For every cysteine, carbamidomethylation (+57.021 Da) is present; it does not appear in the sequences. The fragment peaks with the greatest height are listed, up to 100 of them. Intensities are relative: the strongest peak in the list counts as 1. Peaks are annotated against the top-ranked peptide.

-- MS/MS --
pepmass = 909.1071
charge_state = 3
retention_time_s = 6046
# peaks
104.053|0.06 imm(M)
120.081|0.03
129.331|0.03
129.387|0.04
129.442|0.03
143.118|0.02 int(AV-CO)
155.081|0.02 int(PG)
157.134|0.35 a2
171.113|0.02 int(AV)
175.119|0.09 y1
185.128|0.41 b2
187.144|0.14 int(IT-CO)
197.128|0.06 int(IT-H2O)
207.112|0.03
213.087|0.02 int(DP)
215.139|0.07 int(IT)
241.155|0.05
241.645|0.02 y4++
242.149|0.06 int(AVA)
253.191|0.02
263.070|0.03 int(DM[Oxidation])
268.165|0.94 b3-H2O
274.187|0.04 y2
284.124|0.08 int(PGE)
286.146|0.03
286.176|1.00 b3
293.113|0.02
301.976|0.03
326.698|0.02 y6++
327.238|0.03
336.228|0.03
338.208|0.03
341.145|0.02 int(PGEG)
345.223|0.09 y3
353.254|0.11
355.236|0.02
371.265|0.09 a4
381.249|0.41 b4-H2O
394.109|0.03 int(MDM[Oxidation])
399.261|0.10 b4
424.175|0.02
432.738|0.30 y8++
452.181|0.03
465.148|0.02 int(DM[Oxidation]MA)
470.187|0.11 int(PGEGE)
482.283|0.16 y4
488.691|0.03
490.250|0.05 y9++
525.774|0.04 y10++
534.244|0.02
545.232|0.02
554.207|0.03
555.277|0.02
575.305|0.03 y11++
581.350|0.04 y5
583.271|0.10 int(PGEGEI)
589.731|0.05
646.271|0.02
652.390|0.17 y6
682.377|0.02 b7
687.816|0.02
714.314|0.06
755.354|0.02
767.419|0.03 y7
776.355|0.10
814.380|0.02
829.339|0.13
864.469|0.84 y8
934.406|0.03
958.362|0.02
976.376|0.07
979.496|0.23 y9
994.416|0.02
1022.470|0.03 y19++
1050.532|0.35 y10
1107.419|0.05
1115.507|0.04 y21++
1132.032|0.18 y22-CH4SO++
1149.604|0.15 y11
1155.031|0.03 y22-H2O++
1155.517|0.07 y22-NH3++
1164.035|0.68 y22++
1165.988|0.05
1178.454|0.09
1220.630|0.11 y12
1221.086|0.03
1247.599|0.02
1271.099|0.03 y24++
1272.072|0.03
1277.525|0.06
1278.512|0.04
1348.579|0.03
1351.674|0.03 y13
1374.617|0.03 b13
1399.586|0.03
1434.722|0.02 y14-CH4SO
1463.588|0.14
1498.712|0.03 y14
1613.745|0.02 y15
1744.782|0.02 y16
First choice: AITLPGEGEIMDM[Oxidation]MAVADPDAVHAVR [95%]
PTMs: oxidation on M13; Formula: C115H189N31O39S3; Theoretical neutral mass: 2724.2921 Da; Matched intensity: 82%; Bond coverage: 21 of 25; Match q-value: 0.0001

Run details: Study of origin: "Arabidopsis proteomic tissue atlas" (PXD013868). Organism: Arabidopsis thaliana. Conditions of this sample: strain: Columbia-0; genotype: wild type. Cleavage enzyme: trypsin. Instrument = Q Exactive HF; fragmentation = HCD.